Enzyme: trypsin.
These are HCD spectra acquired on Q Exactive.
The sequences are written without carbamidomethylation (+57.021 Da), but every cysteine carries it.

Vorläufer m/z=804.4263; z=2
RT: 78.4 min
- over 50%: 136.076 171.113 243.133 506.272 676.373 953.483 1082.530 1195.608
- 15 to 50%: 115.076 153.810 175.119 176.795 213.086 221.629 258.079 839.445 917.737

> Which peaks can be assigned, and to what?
[(175.119, "y_1 +R"), (506.272, "y_4 +PFS"), (676.373, "y_6 +GL"), (839.445, "y_7 +Y"), (953.483, "y_8 +N"), (1082.530, "y_9 +E"), (1195.608, "y_10 +L"), (171.113, "b_2 +AV"), (243.133, "int IE"), (136.076, "imm(Y)")]

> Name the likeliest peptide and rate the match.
{"AVIELENYGLPFSR": 0.99}